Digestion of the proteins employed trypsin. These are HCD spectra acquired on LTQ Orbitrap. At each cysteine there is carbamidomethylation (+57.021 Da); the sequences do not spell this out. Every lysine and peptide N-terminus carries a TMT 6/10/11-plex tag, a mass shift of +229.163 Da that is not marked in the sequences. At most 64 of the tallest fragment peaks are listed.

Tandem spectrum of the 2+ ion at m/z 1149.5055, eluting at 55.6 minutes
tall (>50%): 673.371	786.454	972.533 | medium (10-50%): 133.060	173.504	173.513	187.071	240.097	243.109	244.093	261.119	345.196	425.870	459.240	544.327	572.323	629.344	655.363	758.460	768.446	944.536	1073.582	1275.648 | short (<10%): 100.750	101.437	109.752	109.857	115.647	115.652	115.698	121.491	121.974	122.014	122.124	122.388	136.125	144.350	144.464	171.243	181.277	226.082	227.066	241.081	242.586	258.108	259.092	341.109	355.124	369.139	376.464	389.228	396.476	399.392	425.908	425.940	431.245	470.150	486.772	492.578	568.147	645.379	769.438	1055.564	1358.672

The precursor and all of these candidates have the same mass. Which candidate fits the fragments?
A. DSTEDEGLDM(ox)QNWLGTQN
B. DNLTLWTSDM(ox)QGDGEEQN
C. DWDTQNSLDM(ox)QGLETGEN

Result: B, DNLTLWTSDM(ox)QGDGEEQN.

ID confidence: confident
Explained peaks: y(1) (133.060) | int GE (187.071) | int EQ-H2O (240.097) | int EE-H2O (241.081) | y(2)-H2O (243.109) | y(2)-NH3 (244.093) | int EQ (258.108) | int EE (259.092) | y(2) (261.119) | b(1) (345.196) | a(2) (431.245) | b(2) (459.240) | a(3) (544.327) | b(3) (572.323) | a(4) (645.379) | b(4)-H2O (655.363) | b(4) (673.371) | a(5) (758.460) | b(5)-H2O (768.446) | b(5) (786.454) | a(6) (944.536) | b(6) (972.533) | b(7)-H2O (1055.564) | b(7) (1073.582) | b(9) (1275.648) | b(10)-CH4SO (1358.672)